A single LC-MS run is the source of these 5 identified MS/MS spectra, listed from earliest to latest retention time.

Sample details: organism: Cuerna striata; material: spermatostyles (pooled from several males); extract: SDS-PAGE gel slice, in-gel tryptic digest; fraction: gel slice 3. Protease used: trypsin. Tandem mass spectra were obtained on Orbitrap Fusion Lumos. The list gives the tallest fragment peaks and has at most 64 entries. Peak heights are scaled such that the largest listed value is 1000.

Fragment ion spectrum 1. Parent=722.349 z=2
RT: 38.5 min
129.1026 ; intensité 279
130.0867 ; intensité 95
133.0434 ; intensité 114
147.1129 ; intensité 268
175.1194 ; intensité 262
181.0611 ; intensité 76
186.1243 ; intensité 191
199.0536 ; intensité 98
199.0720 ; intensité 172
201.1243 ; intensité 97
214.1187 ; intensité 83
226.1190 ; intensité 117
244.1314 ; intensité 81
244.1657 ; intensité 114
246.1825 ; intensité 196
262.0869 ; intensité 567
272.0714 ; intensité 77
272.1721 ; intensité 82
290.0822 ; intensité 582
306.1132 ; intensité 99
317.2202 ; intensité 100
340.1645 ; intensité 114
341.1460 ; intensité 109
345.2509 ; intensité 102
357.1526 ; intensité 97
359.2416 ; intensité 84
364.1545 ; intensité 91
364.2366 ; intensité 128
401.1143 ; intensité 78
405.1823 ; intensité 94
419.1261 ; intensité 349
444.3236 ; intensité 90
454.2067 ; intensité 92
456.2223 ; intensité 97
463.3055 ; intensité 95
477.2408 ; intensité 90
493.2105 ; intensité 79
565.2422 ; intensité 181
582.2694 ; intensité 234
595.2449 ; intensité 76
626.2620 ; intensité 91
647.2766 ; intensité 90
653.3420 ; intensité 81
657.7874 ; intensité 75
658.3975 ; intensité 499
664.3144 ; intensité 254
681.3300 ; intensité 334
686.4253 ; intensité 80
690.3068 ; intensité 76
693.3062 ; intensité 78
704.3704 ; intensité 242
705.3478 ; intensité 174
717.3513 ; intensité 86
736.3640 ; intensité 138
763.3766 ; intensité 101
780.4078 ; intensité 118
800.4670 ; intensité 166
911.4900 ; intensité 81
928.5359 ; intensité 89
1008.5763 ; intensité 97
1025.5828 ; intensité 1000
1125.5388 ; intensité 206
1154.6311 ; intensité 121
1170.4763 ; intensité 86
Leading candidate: C(cam)EEPQNNQVVVK - confident
Mods: carbamidomethylation on C1
Annotation:
129.1026 ; intensité 279 (y1-H2O)
130.0867 ; intensité 95 (y1-NH3)
133.0434 ; intensité 114 (a1)
147.1129 ; intensité 268 (y1)
175.1194 ; intensité 262 (none)
181.0611 ; intensité 76 (none)
186.1243 ; intensité 191 (none)
199.0536 ; intensité 98 (none)
199.0720 ; intensité 172 (none)
201.1243 ; intensité 97 (none)
214.1187 ; intensité 83 (none)
226.1190 ; intensité 117 (none)
244.1314 ; intensité 81 (none)
244.1657 ; intensité 114 (none)
246.1825 ; intensité 196 (y2)
262.0869 ; intensité 567 (a2)
272.0714 ; intensité 77 (b2-H2O)
272.1721 ; intensité 82 (none)
290.0822 ; intensité 582 (b2)
306.1132 ; intensité 99 (none)
317.2202 ; intensité 100 (none)
340.1645 ; intensité 114 (int. PQN)
341.1460 ; intensité 109 (none)
345.2509 ; intensité 102 (y3)
357.1526 ; intensité 97 (int. QNN)
359.2416 ; intensité 84 (none)
364.1545 ; intensité 91 (none)
364.2366 ; intensité 128 (none)
401.1143 ; intensité 78 (b3-H2O)
405.1823 ; intensité 94 (none)
419.1261 ; intensité 349 (b3)
444.3236 ; intensité 90 (y4)
454.2067 ; intensité 92 (int. PQNN)
456.2223 ; intensité 97 (int. NNQV)
463.3055 ; intensité 95 (none)
477.2408 ; intensité 90 (none)
493.2105 ; intensité 79 (none)
565.2422 ; intensité 181 (none)
582.2694 ; intensité 234 (int. PQNNQ)
595.2449 ; intensité 76 (none)
626.2620 ; intensité 91 (none)
647.2766 ; intensité 90 (none)
653.3420 ; intensité 81 (none)
657.7874 ; intensité 75 (none)
658.3975 ; intensité 499 (none)
664.3144 ; intensité 254 (none)
681.3300 ; intensité 334 (none)
686.4253 ; intensité 80 (y6)
690.3068 ; intensité 76 (none)
693.3062 ; intensité 78 (none)
704.3704 ; intensité 242 (none)
705.3478 ; intensité 174 (none)
717.3513 ; intensité 86 (none)
736.3640 ; intensité 138 (none)
763.3766 ; intensité 101 (none)
780.4078 ; intensité 118 (none)
800.4670 ; intensité 166 (y7)
911.4900 ; intensité 81 (y8-NH3)
928.5359 ; intensité 89 (y8)
1008.5763 ; intensité 97 (none)
1025.5828 ; intensité 1000 (y9)
1125.5388 ; intensité 206 (none)
1154.6311 ; intensité 121 (y10)
1170.4763 ; intensité 86 (none)

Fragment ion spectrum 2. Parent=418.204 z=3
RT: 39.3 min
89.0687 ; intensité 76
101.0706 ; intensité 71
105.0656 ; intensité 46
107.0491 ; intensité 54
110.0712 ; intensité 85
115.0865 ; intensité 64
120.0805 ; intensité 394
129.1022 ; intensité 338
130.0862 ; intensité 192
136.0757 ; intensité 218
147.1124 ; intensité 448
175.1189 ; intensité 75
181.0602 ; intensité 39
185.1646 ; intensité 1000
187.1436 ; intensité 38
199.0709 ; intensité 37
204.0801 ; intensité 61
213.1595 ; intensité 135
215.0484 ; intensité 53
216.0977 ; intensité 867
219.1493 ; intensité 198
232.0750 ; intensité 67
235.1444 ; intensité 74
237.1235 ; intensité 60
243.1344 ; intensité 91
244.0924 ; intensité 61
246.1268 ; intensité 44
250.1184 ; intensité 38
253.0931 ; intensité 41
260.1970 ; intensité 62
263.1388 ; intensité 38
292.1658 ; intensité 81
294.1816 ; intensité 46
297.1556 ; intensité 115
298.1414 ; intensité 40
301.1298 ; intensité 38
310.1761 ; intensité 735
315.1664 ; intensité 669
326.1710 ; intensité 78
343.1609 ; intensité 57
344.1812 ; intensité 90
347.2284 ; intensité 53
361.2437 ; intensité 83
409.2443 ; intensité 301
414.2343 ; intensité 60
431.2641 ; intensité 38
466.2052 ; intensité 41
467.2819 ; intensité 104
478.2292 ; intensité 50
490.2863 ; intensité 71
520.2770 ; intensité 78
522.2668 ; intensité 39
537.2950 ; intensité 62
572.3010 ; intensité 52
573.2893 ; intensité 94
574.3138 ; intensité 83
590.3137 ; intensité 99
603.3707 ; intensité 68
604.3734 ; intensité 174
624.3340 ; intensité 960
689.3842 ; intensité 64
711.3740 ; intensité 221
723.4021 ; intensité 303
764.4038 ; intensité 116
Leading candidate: NYTYHDVNVK - probable
Mods: none
Annotation:
89.0687 ; intensité 76 (none)
101.0706 ; intensité 71 (none)
105.0656 ; intensité 46 (none)
107.0491 ; intensité 54 (none)
110.0712 ; intensité 85 (immonium H)
115.0865 ; intensité 64 (none)
120.0805 ; intensité 394 (none)
129.1022 ; intensité 338 (y1-H2O)
130.0862 ; intensité 192 (y1-NH3)
136.0757 ; intensité 218 (immonium Y)
147.1124 ; intensité 448 (y1)
175.1189 ; intensité 75 (none)
181.0602 ; intensité 39 (none)
185.1646 ; intensité 1000 (none)
187.1436 ; intensité 38 (none)
199.0709 ; intensité 37 (none)
204.0801 ; intensité 61 (none)
213.1595 ; intensité 135 (none)
215.0484 ; intensité 53 (none)
216.0977 ; intensité 867 (none)
219.1493 ; intensité 198 (none)
232.0750 ; intensité 67 (none)
235.1444 ; intensité 74 (none)
237.1235 ; intensité 60 (none)
243.1344 ; intensité 91 (none)
244.0924 ; intensité 61 (none)
246.1268 ; intensité 44 (none)
250.1184 ; intensité 38 (a2)
253.0931 ; intensité 41 (none)
260.1970 ; intensité 62 (none)
263.1388 ; intensité 38 (none)
292.1658 ; intensité 81 (none)
294.1816 ; intensité 46 (none)
297.1556 ; intensité 115 (none)
298.1414 ; intensité 40 (none)
301.1298 ; intensité 38 (none)
310.1761 ; intensité 735 (none)
315.1664 ; intensité 669 (none)
326.1710 ; intensité 78 (none)
343.1609 ; intensité 57 (none)
344.1812 ; intensité 90 (none)
347.2284 ; intensité 53 (none)
361.2437 ; intensité 83 (none)
409.2443 ; intensité 301 (none)
414.2343 ; intensité 60 (none)
431.2641 ; intensité 38 (none)
466.2052 ; intensité 41 (none)
467.2819 ; intensité 104 (none)
478.2292 ; intensité 50 (none)
490.2863 ; intensité 71 (none)
520.2770 ; intensité 78 (none)
522.2668 ; intensité 39 (none)
537.2950 ; intensité 62 (none)
572.3010 ; intensité 52 (none)
573.2893 ; intensité 94 (none)
574.3138 ; intensité 83 (y5)
590.3137 ; intensité 99 (none)
603.3707 ; intensité 68 (none)
604.3734 ; intensité 174 (none)
624.3340 ; intensité 960 (none)
689.3842 ; intensité 64 (none)
711.3740 ; intensité 221 (y6)
723.4021 ; intensité 303 (none)
764.4038 ; intensité 116 (none)

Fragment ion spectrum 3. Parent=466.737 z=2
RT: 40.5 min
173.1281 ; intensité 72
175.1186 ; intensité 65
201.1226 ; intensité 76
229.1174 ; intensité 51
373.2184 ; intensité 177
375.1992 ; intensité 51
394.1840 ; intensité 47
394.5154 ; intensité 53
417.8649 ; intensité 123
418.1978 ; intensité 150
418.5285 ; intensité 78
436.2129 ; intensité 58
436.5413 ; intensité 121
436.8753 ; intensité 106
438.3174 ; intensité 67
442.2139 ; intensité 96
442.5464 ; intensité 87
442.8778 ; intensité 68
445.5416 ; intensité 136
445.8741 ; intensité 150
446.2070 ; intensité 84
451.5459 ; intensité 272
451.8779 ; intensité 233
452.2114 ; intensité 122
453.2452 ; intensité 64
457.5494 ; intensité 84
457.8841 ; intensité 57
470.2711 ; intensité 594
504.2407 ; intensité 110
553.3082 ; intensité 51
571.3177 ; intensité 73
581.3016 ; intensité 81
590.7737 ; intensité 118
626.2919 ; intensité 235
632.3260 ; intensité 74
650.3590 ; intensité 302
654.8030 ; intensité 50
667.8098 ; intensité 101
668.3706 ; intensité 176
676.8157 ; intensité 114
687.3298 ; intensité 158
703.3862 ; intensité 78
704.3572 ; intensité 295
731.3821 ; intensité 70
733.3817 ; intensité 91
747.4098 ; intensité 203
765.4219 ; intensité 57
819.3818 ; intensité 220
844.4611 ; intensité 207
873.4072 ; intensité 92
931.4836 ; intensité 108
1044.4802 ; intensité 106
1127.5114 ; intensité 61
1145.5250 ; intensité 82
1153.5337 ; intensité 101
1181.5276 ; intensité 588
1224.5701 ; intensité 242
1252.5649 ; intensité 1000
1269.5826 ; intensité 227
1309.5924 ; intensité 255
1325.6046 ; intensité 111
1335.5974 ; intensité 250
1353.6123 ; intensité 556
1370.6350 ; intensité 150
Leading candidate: LDSLEAER - probable
Mods: none
Annotation:
173.1281 ; intensité 72 (none)
175.1186 ; intensité 65 (y1)
201.1226 ; intensité 76 (a2)
229.1174 ; intensité 51 (b2)
373.2184 ; intensité 177 (none)
375.1992 ; intensité 51 (y3)
394.1840 ; intensité 47 (none)
394.5154 ; intensité 53 (none)
417.8649 ; intensité 123 (none)
418.1978 ; intensité 150 (none)
418.5285 ; intensité 78 (none)
436.2129 ; intensité 58 (none)
436.5413 ; intensité 121 (none)
436.8753 ; intensité 106 (none)
438.3174 ; intensité 67 (none)
442.2139 ; intensité 96 (none)
442.5464 ; intensité 87 (none)
442.8778 ; intensité 68 (none)
445.5416 ; intensité 136 (none)
445.8741 ; intensité 150 (none)
446.2070 ; intensité 84 (none)
451.5459 ; intensité 272 (none)
451.8779 ; intensité 233 (none)
452.2114 ; intensité 122 (none)
453.2452 ; intensité 64 (none)
457.5494 ; intensité 84 (none)
457.8841 ; intensité 57 (none)
470.2711 ; intensité 594 (none)
504.2407 ; intensité 110 (y4)
553.3082 ; intensité 51 (none)
571.3177 ; intensité 73 (none)
581.3016 ; intensité 81 (none)
590.7737 ; intensité 118 (none)
626.2919 ; intensité 235 (none)
632.3260 ; intensité 74 (none)
650.3590 ; intensité 302 (none)
654.8030 ; intensité 50 (none)
667.8098 ; intensité 101 (none)
668.3706 ; intensité 176 (none)
676.8157 ; intensité 114 (none)
687.3298 ; intensité 158 (y6-NH3)
703.3862 ; intensité 78 (none)
704.3572 ; intensité 295 (y6)
731.3821 ; intensité 70 (none)
733.3817 ; intensité 91 (none)
747.4098 ; intensité 203 (none)
765.4219 ; intensité 57 (none)
819.3818 ; intensité 220 (y7)
844.4611 ; intensité 207 (none)
873.4072 ; intensité 92 (none)
931.4836 ; intensité 108 (none)
1044.4802 ; intensité 106 (none)
1127.5114 ; intensité 61 (none)
1145.5250 ; intensité 82 (none)
1153.5337 ; intensité 101 (none)
1181.5276 ; intensité 588 (none)
1224.5701 ; intensité 242 (none)
1252.5649 ; intensité 1000 (none)
1269.5826 ; intensité 227 (none)
1309.5924 ; intensité 255 (none)
1325.6046 ; intensité 111 (none)
1335.5974 ; intensité 250 (none)
1353.6123 ; intensité 556 (none)
1370.6350 ; intensité 150 (none)

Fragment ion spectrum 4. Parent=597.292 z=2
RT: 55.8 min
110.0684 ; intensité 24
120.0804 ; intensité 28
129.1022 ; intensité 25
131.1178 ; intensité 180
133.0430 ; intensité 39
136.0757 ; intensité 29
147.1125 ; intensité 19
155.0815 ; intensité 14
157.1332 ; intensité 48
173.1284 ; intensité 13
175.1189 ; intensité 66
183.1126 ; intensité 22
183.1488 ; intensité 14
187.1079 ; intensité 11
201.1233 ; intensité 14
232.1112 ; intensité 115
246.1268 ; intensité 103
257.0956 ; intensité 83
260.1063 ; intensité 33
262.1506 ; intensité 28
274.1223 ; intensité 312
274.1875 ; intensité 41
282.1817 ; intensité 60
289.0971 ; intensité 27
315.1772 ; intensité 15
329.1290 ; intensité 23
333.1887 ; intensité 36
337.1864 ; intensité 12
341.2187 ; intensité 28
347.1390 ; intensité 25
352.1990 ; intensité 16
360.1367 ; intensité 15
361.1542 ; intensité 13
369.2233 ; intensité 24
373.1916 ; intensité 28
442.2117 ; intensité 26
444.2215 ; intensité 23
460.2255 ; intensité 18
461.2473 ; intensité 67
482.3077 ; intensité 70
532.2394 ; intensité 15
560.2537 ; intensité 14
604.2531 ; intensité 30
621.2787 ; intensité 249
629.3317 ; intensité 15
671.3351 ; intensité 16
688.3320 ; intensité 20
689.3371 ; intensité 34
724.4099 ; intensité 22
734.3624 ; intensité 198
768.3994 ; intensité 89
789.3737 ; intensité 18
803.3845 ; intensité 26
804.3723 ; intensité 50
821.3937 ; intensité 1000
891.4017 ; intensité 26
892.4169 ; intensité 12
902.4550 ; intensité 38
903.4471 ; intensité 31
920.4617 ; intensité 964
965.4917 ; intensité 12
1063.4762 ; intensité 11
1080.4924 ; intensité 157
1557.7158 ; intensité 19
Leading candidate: LC(cam)VSLC(cam)QASR - confident
Mods: carbamidomethylation on C2 and carbamidomethylation on C6
Annotation:
110.0684 ; intensité 24 (none)
120.0804 ; intensité 28 (none)
129.1022 ; intensité 25 (none)
131.1178 ; intensité 180 (none)
133.0430 ; intensité 39 (immonium C(cam))
136.0757 ; intensité 29 (none)
147.1125 ; intensité 19 (none)
155.0815 ; intensité 14 (none)
157.1332 ; intensité 48 (none)
173.1284 ; intensité 13 (int. SL-CO)
175.1189 ; intensité 66 (y1)
183.1126 ; intensité 22 (int. SL-H2O)
183.1488 ; intensité 14 (none)
187.1079 ; intensité 11 (int. VS)
201.1233 ; intensité 14 (int. SL)
232.1112 ; intensité 115 (int. C(cam)V-CO)
246.1268 ; intensité 103 (a2)
257.0956 ; intensité 83 (none)
260.1063 ; intensité 33 (int. C(cam)V)
262.1506 ; intensité 28 (y2)
274.1223 ; intensité 312 (b2)
274.1875 ; intensité 41 (none)
282.1817 ; intensité 60 (none)
289.0971 ; intensité 27 (int. C(cam)Q)
315.1772 ; intensité 15 (y3-H2O)
329.1290 ; intensité 23 (int. C(cam)VS-H2O)
333.1887 ; intensité 36 (y3)
337.1864 ; intensité 12 (none)
341.2187 ; intensité 28 (none)
347.1390 ; intensité 25 (int. C(cam)VS)
352.1990 ; intensité 16 (none)
360.1367 ; intensité 15 (int. C(cam)QA)
361.1542 ; intensité 13 (int. SLC(cam))
369.2233 ; intensité 24 (none)
373.1916 ; intensité 28 (b3)
442.2117 ; intensité 26 (b4-H2O)
444.2215 ; intensité 23 (y4-NH3)
460.2255 ; intensité 18 (b4)
461.2473 ; intensité 67 (y4)
482.3077 ; intensité 70 (none)
532.2394 ; intensité 15 (y9-NH3++)
560.2537 ; intensité 14 (none)
604.2531 ; intensité 30 (y5-NH3)
621.2787 ; intensité 249 (y5)
629.3317 ; intensité 15 (none)
671.3351 ; intensité 16 (none)
688.3320 ; intensité 20 (none)
689.3371 ; intensité 34 (none)
724.4099 ; intensité 22 (none)
734.3624 ; intensité 198 (y6)
768.3994 ; intensité 89 (none)
789.3737 ; intensité 18 (none)
803.3845 ; intensité 26 (y7-H2O)
804.3723 ; intensité 50 (y7-NH3)
821.3937 ; intensité 1000 (y7)
891.4017 ; intensité 26 (none)
892.4169 ; intensité 12 (none)
902.4550 ; intensité 38 (y8-H2O)
903.4471 ; intensité 31 (none)
920.4617 ; intensité 964 (y8)
965.4917 ; intensité 12 (none)
1063.4762 ; intensité 11 (y9-NH3)
1080.4924 ; intensité 157 (y9)
1557.7158 ; intensité 19 (none)

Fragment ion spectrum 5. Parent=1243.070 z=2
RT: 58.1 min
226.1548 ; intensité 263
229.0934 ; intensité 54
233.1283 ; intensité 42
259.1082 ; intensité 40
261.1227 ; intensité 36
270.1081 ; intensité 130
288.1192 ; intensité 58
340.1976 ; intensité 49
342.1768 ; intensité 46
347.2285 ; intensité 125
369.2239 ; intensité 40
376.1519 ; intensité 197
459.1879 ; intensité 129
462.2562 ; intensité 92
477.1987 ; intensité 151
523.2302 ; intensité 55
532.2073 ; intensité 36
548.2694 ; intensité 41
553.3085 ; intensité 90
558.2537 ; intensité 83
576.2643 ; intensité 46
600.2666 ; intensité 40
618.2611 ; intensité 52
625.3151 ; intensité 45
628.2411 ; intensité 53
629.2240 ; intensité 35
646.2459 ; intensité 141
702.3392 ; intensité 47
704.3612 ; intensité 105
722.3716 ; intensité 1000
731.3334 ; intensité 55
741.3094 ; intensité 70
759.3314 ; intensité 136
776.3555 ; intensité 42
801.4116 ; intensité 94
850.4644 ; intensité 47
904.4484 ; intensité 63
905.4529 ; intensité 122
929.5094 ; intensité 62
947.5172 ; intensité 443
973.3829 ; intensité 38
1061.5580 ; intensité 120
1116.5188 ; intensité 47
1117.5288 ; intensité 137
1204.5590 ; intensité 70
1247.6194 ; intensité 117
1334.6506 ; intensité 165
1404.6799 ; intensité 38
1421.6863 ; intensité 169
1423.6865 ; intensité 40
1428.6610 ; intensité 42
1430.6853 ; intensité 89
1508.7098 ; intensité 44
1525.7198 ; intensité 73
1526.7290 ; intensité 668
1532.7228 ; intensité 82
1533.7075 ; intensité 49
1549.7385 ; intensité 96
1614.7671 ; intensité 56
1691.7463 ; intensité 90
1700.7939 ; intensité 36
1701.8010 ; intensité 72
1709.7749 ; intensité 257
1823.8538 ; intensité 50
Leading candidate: GTEFNNLC(cam)QSSGENPKPYDTVK - confident
Mods: carbamidomethylation on C8
Annotation:
226.1548 ; intensité 263 (int. PK)
229.0934 ; intensité 54 (int. NN)
233.1283 ; intensité 42 (int. PY-CO)
259.1082 ; intensité 40 (none)
261.1227 ; intensité 36 (int. PY)
270.1081 ; intensité 130 (b3-H2O)
288.1192 ; intensité 58 (b3)
340.1976 ; intensité 49 (int. NPK)
342.1768 ; intensité 46 (int. NNL)
347.2285 ; intensité 125 (y3)
369.2239 ; intensité 40 (none)
376.1519 ; intensité 197 (int. PYD)
459.1879 ; intensité 129 (none)
462.2562 ; intensité 92 (y4)
477.1987 ; intensité 151 (int. PYDT)
523.2302 ; intensité 55 (none)
532.2073 ; intensité 36 (b5-NH3)
548.2694 ; intensité 41 (none)
553.3085 ; intensité 90 (none)
558.2537 ; intensité 83 (none)
576.2643 ; intensité 46 (int. PYDTV)
600.2666 ; intensité 40 (none)
618.2611 ; intensité 52 (none)
625.3151 ; intensité 45 (y5)
628.2411 ; intensité 53 (none)
629.2240 ; intensité 35 (none)
646.2459 ; intensité 141 (b6-NH3)
702.3392 ; intensité 47 (y13-H2O++)
704.3612 ; intensité 105 (y6-H2O)
722.3716 ; intensité 1000 (y6)
731.3334 ; intensité 55 (none)
741.3094 ; intensité 70 (none)
759.3314 ; intensité 136 (b7-NH3)
776.3555 ; intensité 42 (b7)
801.4116 ; intensité 94 (none)
850.4644 ; intensité 47 (y7)
904.4484 ; intensité 63 (none)
905.4529 ; intensité 122 (none)
929.5094 ; intensité 62 (y8-H2O)
947.5172 ; intensité 443 (y8)
973.3829 ; intensité 38 (none)
1061.5580 ; intensité 120 (y9)
1116.5188 ; intensité 47 (none)
1117.5288 ; intensité 137 (none)
1204.5590 ; intensité 70 (none)
1247.6194 ; intensité 117 (y11)
1334.6506 ; intensité 165 (y12)
1404.6799 ; intensité 38 (y13-NH3)
1421.6863 ; intensité 169 (y13)
1423.6865 ; intensité 40 (none)
1428.6610 ; intensité 42 (none)
1430.6853 ; intensité 89 (none)
1508.7098 ; intensité 44 (none)
1525.7198 ; intensité 73 (none)
1526.7290 ; intensité 668 (none)
1532.7228 ; intensité 82 (y14-NH3)
1533.7075 ; intensité 49 (none)
1549.7385 ; intensité 96 (y14)
1614.7671 ; intensité 56 (none)
1691.7463 ; intensité 90 (y15-H2O)
1700.7939 ; intensité 36 (none)
1701.8010 ; intensité 72 (none)
1709.7749 ; intensité 257 (y15)
1823.8538 ; intensité 50 (none)